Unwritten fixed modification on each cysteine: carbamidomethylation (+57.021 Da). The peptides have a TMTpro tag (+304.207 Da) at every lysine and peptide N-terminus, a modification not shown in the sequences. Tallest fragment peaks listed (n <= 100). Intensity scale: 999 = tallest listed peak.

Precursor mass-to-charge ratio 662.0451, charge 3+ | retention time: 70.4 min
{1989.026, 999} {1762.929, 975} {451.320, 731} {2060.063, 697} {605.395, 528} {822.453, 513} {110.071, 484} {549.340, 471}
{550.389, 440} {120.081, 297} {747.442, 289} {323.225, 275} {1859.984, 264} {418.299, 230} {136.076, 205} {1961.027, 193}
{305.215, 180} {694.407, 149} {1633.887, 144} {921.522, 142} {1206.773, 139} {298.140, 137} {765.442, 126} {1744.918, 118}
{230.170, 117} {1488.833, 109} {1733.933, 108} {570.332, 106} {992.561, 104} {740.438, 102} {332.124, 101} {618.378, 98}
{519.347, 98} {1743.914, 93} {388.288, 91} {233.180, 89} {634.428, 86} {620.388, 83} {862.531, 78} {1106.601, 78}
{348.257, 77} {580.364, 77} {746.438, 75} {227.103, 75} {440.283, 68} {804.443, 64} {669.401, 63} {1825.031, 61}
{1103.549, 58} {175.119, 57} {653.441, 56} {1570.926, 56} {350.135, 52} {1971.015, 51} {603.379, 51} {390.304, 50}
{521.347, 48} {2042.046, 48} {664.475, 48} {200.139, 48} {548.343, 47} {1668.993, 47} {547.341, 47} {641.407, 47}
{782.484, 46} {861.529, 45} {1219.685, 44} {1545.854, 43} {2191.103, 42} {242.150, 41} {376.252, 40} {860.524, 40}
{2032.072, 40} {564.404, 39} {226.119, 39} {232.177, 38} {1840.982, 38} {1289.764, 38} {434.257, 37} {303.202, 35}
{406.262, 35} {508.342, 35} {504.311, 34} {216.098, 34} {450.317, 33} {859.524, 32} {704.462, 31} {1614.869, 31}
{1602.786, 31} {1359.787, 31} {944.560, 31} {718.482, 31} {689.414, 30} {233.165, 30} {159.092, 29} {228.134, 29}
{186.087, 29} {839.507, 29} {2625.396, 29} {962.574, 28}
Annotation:
| m/z | ion |
|---|---|
| 451.320 | y1 +K |
| 580.364 | y2 +E |
| 694.407 | y3 +N |
| 765.442 | y4 +A |
| 406.262 | b1 +T |
| 519.347 | b2 +L |
| 620.388 | b3 +T |
| 822.453 | b5 +SD |
| 921.522 | b6 +V |
| 992.561 | b7 +A |
| 1106.601 | b8 +N |
| 1219.685 | b9 +L |
| 860.524 | y5-H2O |
| 689.414 | b4-H2O |
| 804.443 | b5-H2O |
| 305.215 | cleaved tag |
Peptide: TLTSDVANLANEK - 0.99
PTMs: only the fixed ones | Formula: C73[13C]14H148N18[15N]4O29 | Monoisotopic mass: 1983.1134 Da | Share of listed intensity explained: 19% | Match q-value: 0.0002 | Species: Rattus norvegicus | Neutral mass: 1983.113 Da | Order not fixed by the main ion series: S4-D5

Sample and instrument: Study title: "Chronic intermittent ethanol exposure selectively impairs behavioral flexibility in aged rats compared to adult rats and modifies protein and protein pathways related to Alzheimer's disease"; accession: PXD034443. Taxonomy: Rattus norvegicus. Recorded for this sample: material: hippocampus; time: aged (70 weeks old at start); tmt mix: ethanol gavage and water gavage rats; fraction: 1. The sample was digested using trypsin. MS/MS acquired on Q Exactive HF.